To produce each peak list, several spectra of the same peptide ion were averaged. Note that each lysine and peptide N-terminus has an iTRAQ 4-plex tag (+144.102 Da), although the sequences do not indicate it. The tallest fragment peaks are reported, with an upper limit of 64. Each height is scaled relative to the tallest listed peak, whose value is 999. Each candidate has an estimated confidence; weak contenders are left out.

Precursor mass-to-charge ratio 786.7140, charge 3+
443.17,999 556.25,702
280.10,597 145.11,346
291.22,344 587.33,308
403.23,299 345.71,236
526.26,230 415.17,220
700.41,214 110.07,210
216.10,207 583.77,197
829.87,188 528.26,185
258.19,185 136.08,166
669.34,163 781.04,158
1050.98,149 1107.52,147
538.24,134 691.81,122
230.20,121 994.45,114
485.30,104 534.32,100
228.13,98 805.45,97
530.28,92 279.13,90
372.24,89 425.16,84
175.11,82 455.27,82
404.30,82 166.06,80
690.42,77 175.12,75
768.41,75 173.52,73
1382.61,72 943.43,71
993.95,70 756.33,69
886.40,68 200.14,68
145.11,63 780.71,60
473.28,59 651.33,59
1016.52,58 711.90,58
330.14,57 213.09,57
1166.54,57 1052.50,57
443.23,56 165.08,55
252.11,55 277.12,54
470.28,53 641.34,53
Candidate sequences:
- INTNIFETDDMDDRGWK	confident, 99%
Chemical formula: C96[13C]6H156N26[15N]2O34S | Backbone bonds with an ion: 13 of 16
Peak annotations: y1 at 291.22, y3 at 534.32, y4 at 690.42, y4^2 at 345.71, y5 at 805.45, y5^2 at 403.23, y7^2 at 526.26, y8 at 1166.54, y8^2 at 583.77, y10 at 1382.61, y10^2 at 691.81, y11^2 at 756.33, y12^2 at 829.87, y14^2 at 943.43, y15^2 at 993.95, y16^2 at 1050.98, b1 at 258.19, b2 at 372.24, b3 at 473.28, b4 at 587.33, b5 at 700.41, b3-H2O at 455.27, a1 at 230.20, parent-H2O^3 at 780.71, parent-NH3^3 at 781.04, int NTN at 330.14, int NTNI at 443.23, intact tag at 145.11, y15^2 M+1 at 994.45

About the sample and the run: Sample: Plasmodium falciparum. The method of fragmentation was HCD.